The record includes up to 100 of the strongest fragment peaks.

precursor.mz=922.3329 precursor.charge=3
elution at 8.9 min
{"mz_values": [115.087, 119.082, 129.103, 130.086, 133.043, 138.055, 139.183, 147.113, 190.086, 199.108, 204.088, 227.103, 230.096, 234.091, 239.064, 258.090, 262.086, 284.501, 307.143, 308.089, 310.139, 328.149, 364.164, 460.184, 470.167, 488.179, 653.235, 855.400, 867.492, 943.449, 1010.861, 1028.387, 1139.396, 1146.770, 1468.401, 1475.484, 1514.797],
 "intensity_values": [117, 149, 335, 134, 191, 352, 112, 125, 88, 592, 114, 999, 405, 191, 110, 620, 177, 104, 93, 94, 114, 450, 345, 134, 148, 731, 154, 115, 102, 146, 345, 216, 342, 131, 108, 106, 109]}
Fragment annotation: y(1) at 147.113 | y(2) at 307.143 | y(3) at 364.164 | y(5) at 653.235 | y(8) at 1028.387 | y(18)++ at 1010.861 | y(20)++ at 1139.396 | b(2) at 227.103 | b(3) at 328.149 | b(4) at 488.179 | y(1)-H2O at 129.103 | y(1)-NH3 at 130.086 | b(3)-H2O at 310.139 | b(4)-H2O at 470.167 | a(2) at 199.108 | a(4) at 460.184 | int(C[Carbamidomethyl]P-CO) at 230.096 | int(TC[Carbamidomethyl]-CO) at 234.091 | int(C[Carbamidomethyl]P) at 258.090 | int(TC[Carbamidomethyl]) at 262.086 | imm(C(cam)) at 133.043
Plausible peptides:
- PETC[Carbamidomethyl]PC[Carbamidomethyl]PSGGSC[Carbamidomethyl]TC[Carbamidomethyl]ADSC[Carbamidomethyl]KC[Carbamidomethyl]EGC[Carbamidomethyl]K	probable, 90%
PTMs: carbamidomethylation on C4, carbamidomethylation on C6, carbamidomethylation on C12, carbamidomethylation on C14, carbamidomethylation on C18, carbamidomethylation on C20 and carbamidomethylation on C23
Elemental formula: C102H165N33O43S7
Calculated mass: 2763.9784 Da
Precursor mass error: -0.6 ppm
Share of listed intensity explained: 77%
Source protein: Metallothionein-3 (MT3, P25713)
Position in protein: 3-26
Protein's organism: Homo sapiens
Precursor neutral mass: 2763.977 Da

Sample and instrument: Sample source (organism): Homo sapiens. Experimental condition: run type: fraction series; material: post-mortem brain tissue; clinical group: dementia; fraction: ERLIC fraction 17. The data were collected using HCD fragmentation.